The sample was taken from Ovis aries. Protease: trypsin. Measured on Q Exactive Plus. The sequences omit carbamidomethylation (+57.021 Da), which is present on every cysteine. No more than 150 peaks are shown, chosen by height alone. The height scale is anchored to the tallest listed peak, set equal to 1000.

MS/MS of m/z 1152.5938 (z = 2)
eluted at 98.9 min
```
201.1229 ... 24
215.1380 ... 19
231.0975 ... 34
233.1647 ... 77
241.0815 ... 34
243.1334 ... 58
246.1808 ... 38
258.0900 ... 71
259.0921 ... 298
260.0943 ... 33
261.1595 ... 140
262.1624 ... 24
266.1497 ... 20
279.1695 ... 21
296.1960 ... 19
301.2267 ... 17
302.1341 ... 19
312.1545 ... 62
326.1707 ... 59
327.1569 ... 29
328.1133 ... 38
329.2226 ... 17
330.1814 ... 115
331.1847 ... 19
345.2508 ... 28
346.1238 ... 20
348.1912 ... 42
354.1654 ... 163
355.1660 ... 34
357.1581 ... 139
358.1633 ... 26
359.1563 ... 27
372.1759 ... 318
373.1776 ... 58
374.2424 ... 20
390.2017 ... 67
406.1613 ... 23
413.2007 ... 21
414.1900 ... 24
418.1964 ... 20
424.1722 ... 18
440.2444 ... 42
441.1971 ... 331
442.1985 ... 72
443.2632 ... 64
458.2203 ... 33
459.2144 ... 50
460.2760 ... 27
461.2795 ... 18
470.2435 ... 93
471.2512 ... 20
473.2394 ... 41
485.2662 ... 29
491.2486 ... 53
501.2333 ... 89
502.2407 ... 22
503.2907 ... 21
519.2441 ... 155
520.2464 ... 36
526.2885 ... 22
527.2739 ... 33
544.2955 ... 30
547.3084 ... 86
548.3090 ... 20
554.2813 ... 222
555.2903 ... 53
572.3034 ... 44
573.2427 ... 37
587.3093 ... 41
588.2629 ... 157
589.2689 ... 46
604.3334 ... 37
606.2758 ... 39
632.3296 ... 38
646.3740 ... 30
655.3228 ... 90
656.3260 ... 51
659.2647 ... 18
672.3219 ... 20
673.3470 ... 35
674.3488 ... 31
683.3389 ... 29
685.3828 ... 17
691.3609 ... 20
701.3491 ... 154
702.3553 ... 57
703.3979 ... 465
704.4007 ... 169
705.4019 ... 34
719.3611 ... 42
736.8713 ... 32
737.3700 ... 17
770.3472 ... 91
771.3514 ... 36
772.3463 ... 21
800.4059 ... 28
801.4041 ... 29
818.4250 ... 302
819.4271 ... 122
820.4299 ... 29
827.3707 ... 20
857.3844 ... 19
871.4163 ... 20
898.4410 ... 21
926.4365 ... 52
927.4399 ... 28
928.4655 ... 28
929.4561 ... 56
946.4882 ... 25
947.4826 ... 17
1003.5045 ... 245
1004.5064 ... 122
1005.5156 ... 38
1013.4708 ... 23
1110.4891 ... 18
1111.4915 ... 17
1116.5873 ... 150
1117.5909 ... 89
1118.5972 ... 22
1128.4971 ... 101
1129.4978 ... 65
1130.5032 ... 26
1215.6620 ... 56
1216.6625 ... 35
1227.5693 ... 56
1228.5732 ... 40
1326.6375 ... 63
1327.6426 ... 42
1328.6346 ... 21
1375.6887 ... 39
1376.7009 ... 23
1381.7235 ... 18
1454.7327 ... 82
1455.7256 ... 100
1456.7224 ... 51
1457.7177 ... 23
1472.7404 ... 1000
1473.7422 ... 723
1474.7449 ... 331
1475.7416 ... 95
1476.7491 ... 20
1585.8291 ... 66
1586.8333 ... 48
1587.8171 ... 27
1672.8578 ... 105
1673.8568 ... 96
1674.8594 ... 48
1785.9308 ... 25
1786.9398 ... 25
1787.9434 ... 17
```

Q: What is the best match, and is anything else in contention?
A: EEIFLSIPCVLGQN[Deamidated]GVSDVVK [0.99]

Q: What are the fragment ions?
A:
internal LS 201.12
internal EI-CO 215.14
a2 231.10
internal IF-CO 233.16
b2-H2O 241.08
internal EI 243.13
y2 246.18
internal PC 258.09
b2 259.09
b2+i 260.09
internal IF 261.16
internal IF+i 262.16
internal VSD 302.13
internal FLS-H2O 330.18
internal FLS-H2O+i 331.18
y3 345.25
internal FLS 348.19
b3-H2O 354.17
b3-H2O+i 355.17
internal PCV 357.16
internal PCV+i 358.16
internal N[Deamidated]GVS 359.16
b3 372.18
b3+i 373.18
internal IFL 374.24
internal EIF 390.20
y4 460.28
internal IPCV 470.24
internal IPCV+i 471.25
a4 491.25
b4-H2O 501.23
b4-H2O+i 502.24
b4 519.24
b4+i 520.25
y5 547.31
y5+i 548.31
a5 604.33
b5 632.33
y6 646.37
internal PCVLGQ 655.32
internal PCVLGQ+i 656.33
y7-H2O 685.38
a6 691.36
b6-H2O 701.35
b6-H2O+i 702.36
y7 703.40
y7+i 704.40
y7+2i 705.40
b6 719.36
y14^2 736.87
y14^2+i 737.37
y8-NH3 801.40
y8 818.43
y8+i 819.43
y8+2i 820.43
y9-H2O 928.47
y9-NH3 929.46
y9 946.49
y10 1003.50
y10+i 1004.51
y10+2i 1005.52
y11 1116.59
y11+i 1117.59
y11+2i 1118.60
y12 1215.66
y12+i 1216.66
y13 1375.69
y13+i 1376.70
y14-H2O 1454.73
y14-NH3 1455.73
y14-NH3+i 1456.72
y14-NH3+2i 1457.72
y14 1472.74
y14+i 1473.74
y14+2i 1474.74
y14+3i 1475.74
y15 1585.83
y15+i 1586.83
y16 1672.86
y16+i 1673.86
y16+2i 1674.86
y17 1785.93
y17+i 1786.94
y17+2i 1787.94